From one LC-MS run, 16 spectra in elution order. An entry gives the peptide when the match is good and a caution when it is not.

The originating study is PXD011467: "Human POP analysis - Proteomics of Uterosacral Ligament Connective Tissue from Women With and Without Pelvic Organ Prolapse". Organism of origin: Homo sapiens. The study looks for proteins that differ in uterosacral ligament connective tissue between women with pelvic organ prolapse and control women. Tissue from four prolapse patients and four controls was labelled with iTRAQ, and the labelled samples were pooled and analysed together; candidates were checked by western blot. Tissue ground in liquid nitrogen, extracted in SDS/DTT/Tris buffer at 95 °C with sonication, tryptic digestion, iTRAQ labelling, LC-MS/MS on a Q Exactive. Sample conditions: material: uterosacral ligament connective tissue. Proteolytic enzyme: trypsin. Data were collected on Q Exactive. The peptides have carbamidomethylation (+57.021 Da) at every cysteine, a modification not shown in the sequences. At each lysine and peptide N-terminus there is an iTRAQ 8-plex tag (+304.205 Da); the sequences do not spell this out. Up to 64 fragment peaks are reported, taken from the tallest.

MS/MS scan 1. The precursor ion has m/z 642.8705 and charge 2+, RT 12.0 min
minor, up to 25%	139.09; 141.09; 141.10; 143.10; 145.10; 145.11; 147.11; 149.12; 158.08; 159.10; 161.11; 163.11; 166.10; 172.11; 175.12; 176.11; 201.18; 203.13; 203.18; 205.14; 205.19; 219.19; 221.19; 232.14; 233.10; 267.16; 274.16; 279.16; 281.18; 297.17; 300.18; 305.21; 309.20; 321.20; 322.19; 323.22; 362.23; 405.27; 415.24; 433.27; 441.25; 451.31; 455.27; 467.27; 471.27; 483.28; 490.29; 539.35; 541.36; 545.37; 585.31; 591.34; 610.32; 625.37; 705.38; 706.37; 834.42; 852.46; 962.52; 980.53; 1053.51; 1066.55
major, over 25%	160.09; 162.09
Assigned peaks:
  451.31 y1
  852.46 y5
  362.23 b1
  433.27 b2
  490.29 b3
  591.34 b4
  705.38 b5
  834.42 b6
  405.27 a2
  305.21 cleaved tag
Ranked matches:
#1 GAGTNEK (prob. 0.90)
Taxon: Homo sapiens
Precursor neutral mass: 1283.726 Da
Order not fixed by the main ion series: none

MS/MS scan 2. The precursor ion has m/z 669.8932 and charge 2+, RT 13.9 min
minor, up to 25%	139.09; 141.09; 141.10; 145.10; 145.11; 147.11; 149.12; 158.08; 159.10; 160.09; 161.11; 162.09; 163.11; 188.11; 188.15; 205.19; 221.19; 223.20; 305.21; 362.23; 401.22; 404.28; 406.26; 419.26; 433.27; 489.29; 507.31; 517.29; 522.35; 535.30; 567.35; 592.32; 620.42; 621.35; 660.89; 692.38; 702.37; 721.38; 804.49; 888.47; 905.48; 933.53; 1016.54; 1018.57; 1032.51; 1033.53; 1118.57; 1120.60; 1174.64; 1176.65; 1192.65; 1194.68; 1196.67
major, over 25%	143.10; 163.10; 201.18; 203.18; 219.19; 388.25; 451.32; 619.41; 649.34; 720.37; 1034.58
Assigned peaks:
  451.32 y1
  522.35 y2
  619.41 y3
  804.49 y6
  933.53 y7
  406.26 b1
  535.30 b2
  592.32 b3
  649.34 b4
  888.47 b7
  517.29 b2-H2O
  702.37 b5-H2O
  507.31 a2
  621.35 a4
  660.89 p-H2O(2+)
  305.21 cleaved tag
Ranked matches:
#1 TEGGAPAK (prob. 0.99)
Taxon: Homo sapiens
Precursor neutral mass: 1337.772 Da
Order not fixed by the main ion series: none

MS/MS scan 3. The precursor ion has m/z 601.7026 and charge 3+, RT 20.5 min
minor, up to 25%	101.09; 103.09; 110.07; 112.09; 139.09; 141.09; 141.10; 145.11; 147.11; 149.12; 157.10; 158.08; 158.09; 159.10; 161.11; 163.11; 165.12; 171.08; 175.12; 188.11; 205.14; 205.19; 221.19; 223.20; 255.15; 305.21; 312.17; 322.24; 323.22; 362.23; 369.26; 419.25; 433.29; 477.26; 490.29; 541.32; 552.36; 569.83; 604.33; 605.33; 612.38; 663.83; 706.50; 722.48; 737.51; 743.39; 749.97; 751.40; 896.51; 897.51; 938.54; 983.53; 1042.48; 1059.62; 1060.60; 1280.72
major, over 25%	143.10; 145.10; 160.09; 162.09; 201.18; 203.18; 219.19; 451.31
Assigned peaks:
  451.31 y1
  552.36 y2
  722.48 y4
  938.54 y6
  737.51 b1
  369.26 b1(2+)
  433.29 b2(2+)
  541.32 b4(2+)
  569.83 b5(2+)
  305.21 cleaved tag
Ranked matches:
#1 KQSEGLTK (prob. 0.90)
Taxon: Homo sapiens
Precursor neutral mass: 1802.086 Da
Order not fixed by the main ion series: S3-E4

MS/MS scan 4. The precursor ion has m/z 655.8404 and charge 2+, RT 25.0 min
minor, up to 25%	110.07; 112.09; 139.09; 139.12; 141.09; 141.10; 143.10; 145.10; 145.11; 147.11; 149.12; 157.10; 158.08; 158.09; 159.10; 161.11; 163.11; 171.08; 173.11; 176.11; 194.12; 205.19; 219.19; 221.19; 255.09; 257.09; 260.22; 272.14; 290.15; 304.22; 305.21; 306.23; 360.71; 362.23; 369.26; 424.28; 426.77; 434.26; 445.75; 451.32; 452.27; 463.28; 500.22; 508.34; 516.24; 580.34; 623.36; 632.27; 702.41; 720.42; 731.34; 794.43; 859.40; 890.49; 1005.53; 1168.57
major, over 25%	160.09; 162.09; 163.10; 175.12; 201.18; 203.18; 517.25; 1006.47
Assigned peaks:
  175.12 y1
  517.25 y4
  632.27 y5
  731.34 y6
  859.40 y7
  580.34 b2
  794.43 b4
  158.09 y1-NH3
  272.14 y2-NH3
  500.22 y4-NH3
  424.28 a1
  112.09 Imm-R-NH3
Ranked matches:
#1 FQVDNNNR (prob. 0.90)
Taxon: Homo sapiens
Precursor neutral mass: 1309.666 Da
Order not fixed by the main ion series: none

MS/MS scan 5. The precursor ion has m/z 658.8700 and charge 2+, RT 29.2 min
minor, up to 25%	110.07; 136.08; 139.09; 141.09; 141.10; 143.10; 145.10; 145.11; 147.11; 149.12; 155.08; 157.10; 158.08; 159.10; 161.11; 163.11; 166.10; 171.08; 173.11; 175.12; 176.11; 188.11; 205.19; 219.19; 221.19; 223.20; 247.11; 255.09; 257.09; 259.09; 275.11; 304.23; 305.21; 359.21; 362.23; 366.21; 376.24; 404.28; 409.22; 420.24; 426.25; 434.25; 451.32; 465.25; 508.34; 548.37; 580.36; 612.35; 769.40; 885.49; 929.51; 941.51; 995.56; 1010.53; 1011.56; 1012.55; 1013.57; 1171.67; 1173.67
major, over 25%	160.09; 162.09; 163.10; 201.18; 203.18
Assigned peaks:
  175.12 y1
  426.25 y4
  612.35 y6
  941.51 y9
  376.24 b1
  409.22 y4-NH3
  548.37 a3
Ranked matches:
#1 ASLESVPPGR (prob. 0.90)
Taxon: Homo sapiens
Precursor neutral mass: 1315.725 Da
Order not fixed by the main ion series: S2-E4, S5-V6, P7-G9

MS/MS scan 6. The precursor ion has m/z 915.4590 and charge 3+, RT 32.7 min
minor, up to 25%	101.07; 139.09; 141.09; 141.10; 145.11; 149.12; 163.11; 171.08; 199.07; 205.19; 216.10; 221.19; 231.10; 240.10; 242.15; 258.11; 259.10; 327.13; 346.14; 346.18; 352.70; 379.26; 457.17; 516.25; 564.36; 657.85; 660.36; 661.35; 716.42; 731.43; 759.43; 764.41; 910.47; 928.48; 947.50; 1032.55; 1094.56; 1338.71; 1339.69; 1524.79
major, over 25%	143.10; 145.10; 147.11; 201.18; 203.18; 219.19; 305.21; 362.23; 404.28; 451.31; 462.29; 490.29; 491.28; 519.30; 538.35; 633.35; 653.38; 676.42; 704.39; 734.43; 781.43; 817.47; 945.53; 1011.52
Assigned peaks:
  451.31 y1
  538.35 y2
  653.38 y3
  781.43 y4
  910.47 y5
  1011.52 y6
  404.28 b1
  519.30 b2
  633.35 b3
  704.39 b4
  817.47 b5
  945.53 b6
  1032.55 b7
  764.41 y4-NH3
  259.10 int. SGN
  346.14 int. SGNS
  101.07 Imm-Q
  305.21 cleaved tag
Ranked matches:
#1 VDNALQSGNSQESVTEQDSK (prob. 0.99)
Precursor neutral mass: 2743.355 Da
Order not fixed by the main ion series: G8-V14

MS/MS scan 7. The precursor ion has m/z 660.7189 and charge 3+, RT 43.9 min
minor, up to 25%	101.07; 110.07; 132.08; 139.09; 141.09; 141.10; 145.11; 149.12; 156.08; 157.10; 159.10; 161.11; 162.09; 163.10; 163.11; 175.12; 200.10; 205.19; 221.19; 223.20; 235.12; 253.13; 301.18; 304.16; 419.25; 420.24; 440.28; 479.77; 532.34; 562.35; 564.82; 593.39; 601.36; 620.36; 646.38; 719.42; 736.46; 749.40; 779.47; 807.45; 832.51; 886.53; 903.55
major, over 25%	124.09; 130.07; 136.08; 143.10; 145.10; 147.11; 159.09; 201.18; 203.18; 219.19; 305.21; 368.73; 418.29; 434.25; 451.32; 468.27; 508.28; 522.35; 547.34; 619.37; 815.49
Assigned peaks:
  451.32 y1
  736.46 y3
  368.73 y3(2+)
  434.25 b1
  547.34 b2
  101.07 Imm-Q
  305.21 cleaved tag
Ranked matches:
#1 EILLQVEDERK (prob. 0.80)
Precursor neutral mass: 1979.135 Da

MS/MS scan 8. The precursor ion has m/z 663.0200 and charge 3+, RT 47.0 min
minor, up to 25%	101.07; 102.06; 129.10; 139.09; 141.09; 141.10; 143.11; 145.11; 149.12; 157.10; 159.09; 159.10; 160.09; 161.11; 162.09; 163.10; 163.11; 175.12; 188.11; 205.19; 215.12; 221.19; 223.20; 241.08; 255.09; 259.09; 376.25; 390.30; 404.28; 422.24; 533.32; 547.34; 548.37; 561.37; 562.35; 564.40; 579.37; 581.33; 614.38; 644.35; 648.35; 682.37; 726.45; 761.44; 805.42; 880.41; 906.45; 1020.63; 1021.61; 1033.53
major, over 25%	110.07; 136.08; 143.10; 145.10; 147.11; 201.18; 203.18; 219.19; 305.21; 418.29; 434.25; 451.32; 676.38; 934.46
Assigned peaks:
  451.32 y1
  579.37 y2
  726.45 y3
  434.25 b1
  547.34 b2
  676.38 b3
  805.42 b4
  934.46 b5
  1033.53 b6
  561.37 y2-H2O
  562.35 y2-NH3
  101.07 Imm-Q
  102.06 Imm-E
  305.21 cleaved tag
Ranked matches:
#1 ELEEEVNNFQK (prob. 0.99)
Taxon: Homo sapiens
Precursor neutral mass: 1986.038 Da
Order not fixed by the main ion series: none

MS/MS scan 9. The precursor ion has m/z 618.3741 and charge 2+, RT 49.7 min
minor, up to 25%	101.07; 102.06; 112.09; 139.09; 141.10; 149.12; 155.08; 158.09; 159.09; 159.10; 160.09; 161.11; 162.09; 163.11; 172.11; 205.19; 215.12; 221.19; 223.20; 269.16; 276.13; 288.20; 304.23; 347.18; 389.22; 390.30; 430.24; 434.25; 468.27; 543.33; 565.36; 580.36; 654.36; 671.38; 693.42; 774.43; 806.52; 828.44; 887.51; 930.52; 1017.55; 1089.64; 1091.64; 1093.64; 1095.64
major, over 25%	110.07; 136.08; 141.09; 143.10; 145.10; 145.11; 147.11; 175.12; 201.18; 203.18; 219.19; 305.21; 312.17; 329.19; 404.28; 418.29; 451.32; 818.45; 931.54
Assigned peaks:
  175.12 y1
  329.19 y3
  430.24 y4
  543.33 y5
  671.38 y6
  818.45 y7
  418.29 b1
  565.36 b2
  693.42 b3
  806.52 b4
  158.09 y1-NH3
  215.12 y2-NH3
  312.17 y3-NH3
  654.36 y6-NH3
  390.30 a1
  389.22 int. FQL
  101.07 Imm-Q
  112.09 Imm-R-NH3
Ranked matches:
#1 IFQLTPGR (prob. 0.99)
Taxon: Homo sapiens
Precursor neutral mass: 1234.734 Da
Order not fixed by the main ion series: P6-G7

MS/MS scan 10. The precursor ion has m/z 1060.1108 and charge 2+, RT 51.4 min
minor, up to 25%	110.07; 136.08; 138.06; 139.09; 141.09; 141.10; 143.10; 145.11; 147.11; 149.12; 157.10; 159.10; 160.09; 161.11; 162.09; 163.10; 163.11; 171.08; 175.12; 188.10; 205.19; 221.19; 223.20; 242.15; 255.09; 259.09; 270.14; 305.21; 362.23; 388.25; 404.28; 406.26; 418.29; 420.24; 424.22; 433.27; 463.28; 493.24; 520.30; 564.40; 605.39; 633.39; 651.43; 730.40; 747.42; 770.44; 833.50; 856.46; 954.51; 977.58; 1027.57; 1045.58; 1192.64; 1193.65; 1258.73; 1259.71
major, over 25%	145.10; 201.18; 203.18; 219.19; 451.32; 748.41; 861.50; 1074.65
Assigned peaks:
  451.32 y1
  564.40 y2
  651.43 y3
  977.58 y7
  1074.65 y8
  1258.73 y10
  406.26 b1
  463.28 b2
  520.30 b3
  633.39 b4
  748.41 b5
  861.50 b6
  1045.58 b8
  730.40 b5-H2O
  1027.57 b8-H2O
  605.39 a4
  833.50 a6
  424.22 int. PPTGA
  305.21 cleaved tag
Ranked matches:
#1 TGGLDLPSPPTGASLK (prob. 0.99)
Taxon: Homo sapiens
Precursor neutral mass: 2118.207 Da
Order not fixed by the main ion series: P7-S8, P10-A13

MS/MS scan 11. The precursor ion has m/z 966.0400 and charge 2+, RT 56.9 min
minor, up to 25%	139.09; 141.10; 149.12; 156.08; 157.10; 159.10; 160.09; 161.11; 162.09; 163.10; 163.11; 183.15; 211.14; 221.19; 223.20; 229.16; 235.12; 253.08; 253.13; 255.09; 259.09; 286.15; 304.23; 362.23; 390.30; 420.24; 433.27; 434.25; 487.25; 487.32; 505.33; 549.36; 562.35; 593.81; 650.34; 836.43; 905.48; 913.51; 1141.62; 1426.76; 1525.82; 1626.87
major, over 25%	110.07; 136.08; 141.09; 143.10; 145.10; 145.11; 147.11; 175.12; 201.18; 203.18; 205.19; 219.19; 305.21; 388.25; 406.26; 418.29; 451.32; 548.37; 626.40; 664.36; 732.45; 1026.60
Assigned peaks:
  175.12 y1
  626.40 y5
  913.51 y8
  1026.60 y9
  1141.62 y10
  1426.76 y13
  1525.82 y14
  406.26 b1
  505.33 b2
  562.35 b3
  286.15 y2-NH3
  487.32 b2-H2O
Ranked matches:
#1 TVGIDDLTGEPLIQR (prob. 0.99)
Taxon: Homo sapiens
Precursor neutral mass: 1930.065 Da
Order not fixed by the main ion series: I4-D5, T8-E10, P11-Q14

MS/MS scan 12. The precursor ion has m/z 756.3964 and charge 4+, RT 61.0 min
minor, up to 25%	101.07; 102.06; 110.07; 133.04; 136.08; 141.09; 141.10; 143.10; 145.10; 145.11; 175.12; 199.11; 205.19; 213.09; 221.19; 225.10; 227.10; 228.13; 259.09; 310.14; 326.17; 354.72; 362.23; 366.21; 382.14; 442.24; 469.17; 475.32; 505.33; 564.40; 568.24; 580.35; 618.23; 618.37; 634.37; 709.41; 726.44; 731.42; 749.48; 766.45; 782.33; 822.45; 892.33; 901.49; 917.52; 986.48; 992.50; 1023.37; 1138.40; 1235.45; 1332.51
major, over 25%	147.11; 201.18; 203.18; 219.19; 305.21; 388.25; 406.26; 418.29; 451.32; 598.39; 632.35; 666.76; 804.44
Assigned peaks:
  451.32 y1
  598.39 y2
  726.44 y3
  406.26 b1
  632.35 b3
  731.42 b4
  992.50 b6
  986.48 b15(2+)
  709.41 y3-NH3
  475.32 a2
  326.17 int. PEV
  382.14 int. HED
  469.17 int. SHED
  101.07 Imm-Q
  102.06 Imm-E
  110.07 Imm-H
  133.04 Imm-C(cam)
  305.21 cleaved tag
Ranked matches:
#1 TPEVTCVVVDVSHEDPEVQFK (prob. 0.90)
Taxon: Homo sapiens
Precursor neutral mass: 3021.556 Da
Order not fixed by the main ion series: P2-E3, T5-C6, V7-D15, P16-V18

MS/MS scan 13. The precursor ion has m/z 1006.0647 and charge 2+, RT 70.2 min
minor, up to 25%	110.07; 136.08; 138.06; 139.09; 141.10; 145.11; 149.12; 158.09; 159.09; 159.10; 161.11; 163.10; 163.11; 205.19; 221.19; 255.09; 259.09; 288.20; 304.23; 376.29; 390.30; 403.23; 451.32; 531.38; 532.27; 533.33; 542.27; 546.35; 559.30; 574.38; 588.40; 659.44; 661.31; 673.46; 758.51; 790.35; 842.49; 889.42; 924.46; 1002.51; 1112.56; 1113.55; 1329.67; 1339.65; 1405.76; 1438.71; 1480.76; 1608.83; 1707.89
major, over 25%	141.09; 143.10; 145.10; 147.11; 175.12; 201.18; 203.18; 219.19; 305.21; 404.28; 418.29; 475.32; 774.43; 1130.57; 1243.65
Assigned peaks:
  175.12 y1
  559.30 y4
  842.49 y7
  1480.76 y14
  418.29 b1
  531.38 b2
  588.40 b3
  158.09 y1-NH3
  542.27 y4-NH3
  390.30 a1
  159.09 Imm-W
Ranked matches:
#1 LLGPNASPDGLIPWTR (prob. 0.90)
Taxon: Homo sapiens
Precursor neutral mass: 2010.115 Da
Order not fixed by the main ion series: P4-D9, G10-I12, P13-T15
Probably mixed in: VAVVTYNNEVTTEIR (2+), giving y2 288.20, b2 475.32, b3 574.38, b4 673.46, y11 1339.65, y12 1438.71, y14 1608.83

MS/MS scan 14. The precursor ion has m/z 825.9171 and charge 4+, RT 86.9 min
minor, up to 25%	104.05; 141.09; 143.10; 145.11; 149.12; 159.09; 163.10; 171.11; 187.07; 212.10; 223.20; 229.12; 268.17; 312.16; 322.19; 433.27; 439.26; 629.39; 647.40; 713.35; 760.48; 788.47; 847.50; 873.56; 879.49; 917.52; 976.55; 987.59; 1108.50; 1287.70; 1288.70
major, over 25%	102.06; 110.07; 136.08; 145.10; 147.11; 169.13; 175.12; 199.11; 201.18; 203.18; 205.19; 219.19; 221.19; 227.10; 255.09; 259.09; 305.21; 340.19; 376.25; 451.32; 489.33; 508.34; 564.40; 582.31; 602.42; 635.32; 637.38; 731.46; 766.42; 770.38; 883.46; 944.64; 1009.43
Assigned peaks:
  175.12 y1
  322.19 y2
  635.32 y5
  1009.43 y8
  1108.50 y9
  376.25 b1
  489.33 b2
  602.42 b3
  731.46 b4
  788.47 b5
  917.52 b6
  340.19 int. PEI
  439.26 int. PEIV
  102.06 Imm-E
  104.05 Imm-M
  110.07 Imm-H
  159.09 Imm-W
  305.21 cleaved tag
Ranked matches:
#1 ALLEGESNPEIVIWAEHVENMPSEFR (prob. 0.90)
Taxon: Homo sapiens
Precursor neutral mass: 3299.639 Da
Order not fixed by the main ion series: S7-H17, E19-M21, P22-E24
Probably mixed in: QLTLLGGPTPNTGAALEFVLR (3+), giving b3 647.40, b4 760.48, y7 847.50, b5 873.56, y12 1287.70

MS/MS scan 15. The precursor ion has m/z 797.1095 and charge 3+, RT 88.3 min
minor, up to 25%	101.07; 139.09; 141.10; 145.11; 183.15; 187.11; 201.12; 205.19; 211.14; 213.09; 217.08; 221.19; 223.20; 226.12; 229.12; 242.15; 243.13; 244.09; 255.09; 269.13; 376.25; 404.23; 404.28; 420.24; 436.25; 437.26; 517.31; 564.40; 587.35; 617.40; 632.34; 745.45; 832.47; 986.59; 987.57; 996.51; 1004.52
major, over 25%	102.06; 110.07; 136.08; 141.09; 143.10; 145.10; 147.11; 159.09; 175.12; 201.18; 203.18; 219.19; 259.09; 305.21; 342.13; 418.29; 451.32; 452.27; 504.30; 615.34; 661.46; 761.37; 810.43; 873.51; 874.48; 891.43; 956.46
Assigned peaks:
  175.12 y1
  891.43 y8
  1004.52 y9
  376.25 b1
  504.30 b2
  617.40 b3
  745.45 b4
  873.51 b5
  986.59 b6
  101.07 Imm-Q
  102.06 Imm-E
Ranked matches:
#1 AQLQQIQASLLGSMEQALR (prob. 0.99)
Taxon: Homo sapiens
Precursor neutral mass: 2388.307 Da
Order not fixed by the main ion series: Q7-L10, G12-L18

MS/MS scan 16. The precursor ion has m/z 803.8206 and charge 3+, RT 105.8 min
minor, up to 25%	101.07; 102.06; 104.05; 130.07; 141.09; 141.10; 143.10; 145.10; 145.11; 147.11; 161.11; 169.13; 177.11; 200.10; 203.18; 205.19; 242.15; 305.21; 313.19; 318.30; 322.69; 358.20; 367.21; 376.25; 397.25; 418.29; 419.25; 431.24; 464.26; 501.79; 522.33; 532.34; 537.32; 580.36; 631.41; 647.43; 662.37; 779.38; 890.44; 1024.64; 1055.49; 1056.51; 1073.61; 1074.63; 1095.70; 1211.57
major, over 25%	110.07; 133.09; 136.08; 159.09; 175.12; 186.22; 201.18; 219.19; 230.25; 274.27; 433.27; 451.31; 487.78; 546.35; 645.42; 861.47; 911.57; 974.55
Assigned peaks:
  175.12 y1
  911.57 y8
  1024.64 y9
  376.25 b1
  662.37 b4
  861.47 b6
  974.55 b7
  1073.61 b8
  101.07 Imm-Q
Ranked matches:
#1 AQASAQLVIQALPSVLINIR (prob. 0.90)
Taxon: Homo sapiens
Precursor neutral mass: 2408.440 Da
Order not fixed by the main ion series: Q2-S4, A5-Q6, I9-A11, P13-I19
Probably mixed in: QIVWNGPVGVFEWEAFAR (3+), giving y4 464.26, b2 546.35, b3 645.42, y6 779.38, y8 1055.49